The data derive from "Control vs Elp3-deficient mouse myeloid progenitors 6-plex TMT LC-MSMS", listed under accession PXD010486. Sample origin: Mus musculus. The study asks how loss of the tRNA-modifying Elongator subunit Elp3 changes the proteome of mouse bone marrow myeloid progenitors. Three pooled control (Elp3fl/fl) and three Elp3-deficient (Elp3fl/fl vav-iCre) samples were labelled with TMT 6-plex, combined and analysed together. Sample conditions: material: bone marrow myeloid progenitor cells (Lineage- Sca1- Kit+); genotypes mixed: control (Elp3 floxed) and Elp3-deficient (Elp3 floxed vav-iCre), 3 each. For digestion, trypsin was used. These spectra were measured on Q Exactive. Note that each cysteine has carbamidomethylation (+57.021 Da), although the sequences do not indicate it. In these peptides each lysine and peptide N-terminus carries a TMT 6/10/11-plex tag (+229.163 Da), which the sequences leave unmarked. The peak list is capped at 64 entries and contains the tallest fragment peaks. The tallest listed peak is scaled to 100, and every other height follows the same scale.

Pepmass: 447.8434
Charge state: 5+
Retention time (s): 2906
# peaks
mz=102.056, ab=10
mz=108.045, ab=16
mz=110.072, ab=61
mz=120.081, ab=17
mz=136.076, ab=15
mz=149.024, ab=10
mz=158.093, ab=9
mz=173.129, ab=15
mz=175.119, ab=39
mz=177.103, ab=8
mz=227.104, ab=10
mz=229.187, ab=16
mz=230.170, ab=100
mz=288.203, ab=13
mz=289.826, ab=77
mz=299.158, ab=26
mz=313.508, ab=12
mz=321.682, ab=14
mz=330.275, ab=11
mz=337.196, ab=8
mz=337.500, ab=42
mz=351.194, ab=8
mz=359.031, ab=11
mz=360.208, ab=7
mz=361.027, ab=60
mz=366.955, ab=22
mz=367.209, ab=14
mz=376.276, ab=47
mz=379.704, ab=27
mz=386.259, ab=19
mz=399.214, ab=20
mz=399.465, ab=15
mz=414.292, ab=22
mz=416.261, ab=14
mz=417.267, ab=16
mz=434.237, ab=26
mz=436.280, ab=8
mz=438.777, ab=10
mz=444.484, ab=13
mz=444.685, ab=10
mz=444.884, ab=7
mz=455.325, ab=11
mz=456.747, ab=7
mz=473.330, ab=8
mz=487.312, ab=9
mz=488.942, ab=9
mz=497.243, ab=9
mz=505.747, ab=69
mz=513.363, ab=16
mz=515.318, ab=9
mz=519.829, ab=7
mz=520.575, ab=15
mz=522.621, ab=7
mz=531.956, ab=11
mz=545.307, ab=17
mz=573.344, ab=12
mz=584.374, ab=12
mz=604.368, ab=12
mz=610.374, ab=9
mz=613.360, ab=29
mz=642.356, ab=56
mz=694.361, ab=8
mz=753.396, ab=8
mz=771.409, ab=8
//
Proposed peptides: {"RGEEGHDPKEPEQLR": "99%"}
Molecular formula: C89[13C]8H157N27[15N]2O31; Calculated monoisotopic mass: 2234.1809 Da; Matched intensity: 45%; Cleavages seen: 10 of 14; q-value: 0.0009; Residues the ladder does not order: R1-E4, P8-K9
Interpreted peaks: {"102.056": "imm(E)", "110.072": "imm(H)", "158.093": "y1-NH3", "175.119": "y1", "230.170": "intact tag", "288.203": "y2", "299.158": "b6 3+", "321.682": "y5 2+", "337.500": "b7 3+", "351.194": "b4 2+", "379.704": "b5 2+", "416.261": "y3", "488.942": "b9 3+", "505.747": "b7 2+", "531.956": "b10 3+", "545.307": "y4", "613.360": "y8 2+", "642.356": "y5", "753.396": "y6-H2O"}